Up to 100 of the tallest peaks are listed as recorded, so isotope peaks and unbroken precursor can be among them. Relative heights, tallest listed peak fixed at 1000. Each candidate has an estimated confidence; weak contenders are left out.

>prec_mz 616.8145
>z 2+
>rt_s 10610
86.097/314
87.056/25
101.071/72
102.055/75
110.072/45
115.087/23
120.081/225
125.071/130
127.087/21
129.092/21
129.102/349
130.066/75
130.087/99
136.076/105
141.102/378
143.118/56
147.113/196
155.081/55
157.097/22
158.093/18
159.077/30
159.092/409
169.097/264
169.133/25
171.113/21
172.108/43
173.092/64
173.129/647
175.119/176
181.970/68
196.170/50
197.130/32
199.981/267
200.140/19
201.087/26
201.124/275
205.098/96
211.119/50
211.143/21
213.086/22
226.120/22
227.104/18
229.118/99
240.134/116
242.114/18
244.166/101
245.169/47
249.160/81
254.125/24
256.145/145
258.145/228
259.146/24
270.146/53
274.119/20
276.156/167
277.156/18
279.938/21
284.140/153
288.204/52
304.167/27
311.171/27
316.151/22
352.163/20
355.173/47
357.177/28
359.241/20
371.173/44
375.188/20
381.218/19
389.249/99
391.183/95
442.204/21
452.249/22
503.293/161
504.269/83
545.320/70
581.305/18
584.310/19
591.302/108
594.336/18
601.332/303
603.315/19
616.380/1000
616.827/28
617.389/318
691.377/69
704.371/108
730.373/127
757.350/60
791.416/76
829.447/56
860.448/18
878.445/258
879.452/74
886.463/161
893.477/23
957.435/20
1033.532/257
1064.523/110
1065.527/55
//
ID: APWSSLSIDEK 0.99
Mods: none
Precursor mass error: +4.8 ppm
Cleavages seen: 10 of 10
Protein: Cytochrome c oxidase subunit 4 (COX4I1, A0ABI7WGZ5)
Protein's organism: Felis catus
Residues whose order the peaks leave open: none
Assigned peaks: 159.09 (imm W), 141.10 (a2+), 129.10 (y1-H2O+), 86.10 (imm L/I), 169.10 (b2+), 878.45 (y8+), 258.15 (y2-H2O+), 147.11 (y1+), 276.16 (y2+), 1064.52 (y9+), 704.37 (y6+), 591.30 (y5+), 130.09 (y1-NH3+), 391.18 (y3+), 504.27 (y4+), 791.42 (y7+), 102.06 (imm E), 879.45 (y8+ 13C), 1065.53 (y9+ 13C), 355.17 (b3+), 371.17 (internal PWS), 259.15 (y2-H2O+ 13C), 316.15 (internal SID), 442.20 (b4+), 375.19 (internal SSLS), 581.31 (y10++), 860.45 (y8-H2O+), 277.16 (y2+ 13C)
Apparently also in the isolation window: TVFGVEPDLTR, charge 2, m/z 617.32; its peaks: 175.12 (y1+), 201.12 (b2+), 389.25 (y3+), 601.33 (y5+), 730.37 (b7+), 829.45 (y7+), 886.46 (y8+), 1033.53 (y9+)

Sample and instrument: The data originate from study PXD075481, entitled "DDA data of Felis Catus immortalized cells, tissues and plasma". The sample analysed here came from Felis catus. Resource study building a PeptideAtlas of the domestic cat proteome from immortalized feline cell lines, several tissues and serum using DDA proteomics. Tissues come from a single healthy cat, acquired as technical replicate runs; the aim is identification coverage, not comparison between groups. Experimental condition: material: brain tissue; health: healthy. Proteins were cut into peptides with trypsin. Acquisition details: instrument Q Exactive HF, fragmentation HCD.